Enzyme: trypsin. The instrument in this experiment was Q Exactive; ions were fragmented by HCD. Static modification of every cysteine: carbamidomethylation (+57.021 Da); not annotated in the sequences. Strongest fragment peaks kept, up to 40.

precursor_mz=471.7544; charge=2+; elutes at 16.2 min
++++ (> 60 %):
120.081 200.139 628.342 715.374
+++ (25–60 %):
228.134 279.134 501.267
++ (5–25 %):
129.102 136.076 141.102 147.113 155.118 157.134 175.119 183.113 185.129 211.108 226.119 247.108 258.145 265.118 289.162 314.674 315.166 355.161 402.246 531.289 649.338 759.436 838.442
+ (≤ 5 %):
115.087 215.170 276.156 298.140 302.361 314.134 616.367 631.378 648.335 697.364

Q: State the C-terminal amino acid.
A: Arginine (R).

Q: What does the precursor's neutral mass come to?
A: By the relation M = (m/z − 1.00728) × 2, M is 941.494 Da.

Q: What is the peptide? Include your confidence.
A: NISPEIGGR (confidence 0.99)

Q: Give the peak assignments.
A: y1+ 175.119, a2+ 200.139, b2-NH3+ 211.108, b2+ 228.134, y3+ 289.162, b3-NH3+ 298.140, int. SPE 314.134, y6++ 314.674, b3+ 315.166, y4+ 402.246, y5+ 531.289, y6+ 628.342, y7-H2O+ 697.364, y7+ 715.374

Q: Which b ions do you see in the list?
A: b2 and b3.

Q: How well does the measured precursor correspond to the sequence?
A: Calculation gives m/z 471.7538, hence an error of +1.3 ppm.

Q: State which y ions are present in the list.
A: y1, y3, y4, y5, y6 and y7.

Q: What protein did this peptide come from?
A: Transporter (JBJ86_07890, A0A128XDU8), residues 180 to 188; number of other genes with the same peptide: 4.